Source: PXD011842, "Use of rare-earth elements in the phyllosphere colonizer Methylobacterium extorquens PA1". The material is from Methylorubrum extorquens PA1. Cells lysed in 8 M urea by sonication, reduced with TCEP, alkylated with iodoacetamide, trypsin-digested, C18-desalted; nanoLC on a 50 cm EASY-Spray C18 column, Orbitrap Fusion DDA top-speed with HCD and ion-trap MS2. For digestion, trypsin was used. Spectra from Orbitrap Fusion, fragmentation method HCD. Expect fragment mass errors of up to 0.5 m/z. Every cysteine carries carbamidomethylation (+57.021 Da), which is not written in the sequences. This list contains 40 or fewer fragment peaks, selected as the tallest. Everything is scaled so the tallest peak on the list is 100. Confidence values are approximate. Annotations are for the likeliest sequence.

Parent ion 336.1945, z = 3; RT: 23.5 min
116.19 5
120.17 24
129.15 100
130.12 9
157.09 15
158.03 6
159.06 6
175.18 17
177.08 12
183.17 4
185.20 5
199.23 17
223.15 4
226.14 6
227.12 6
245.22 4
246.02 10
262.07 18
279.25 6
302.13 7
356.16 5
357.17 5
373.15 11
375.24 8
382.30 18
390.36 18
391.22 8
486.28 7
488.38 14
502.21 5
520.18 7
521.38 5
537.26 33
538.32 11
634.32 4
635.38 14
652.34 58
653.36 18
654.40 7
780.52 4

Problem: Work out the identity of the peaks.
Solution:
| m/z | ion |
|---|---|
| 175.18 | y1 +R |
| 262.07 | y2 +S |
| 390.36 | y3 +Q |
| 537.26 | y4 +F |
| 652.34 | y5 +D |
| 780.52 | y6 +K |
| 157.09 | y1-H2O |
| 245.22 | y2-NH3 |
| 634.32 | y5-H2O |
| 199.23 | a2 |
| 373.15 | b6++ or y3-NH3 |
| 120.17 | Imm-F |
| 538.32 | y4 13C |
| 653.36 | y5 13C |

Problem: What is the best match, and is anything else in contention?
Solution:
1. LLKDFQSR [99%]

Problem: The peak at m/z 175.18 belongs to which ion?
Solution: What appears at m/z 175.18 is y1, namely the last residue (R), charge 1+.

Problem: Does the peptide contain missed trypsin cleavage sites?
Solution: 1; cleavage was missed after K3.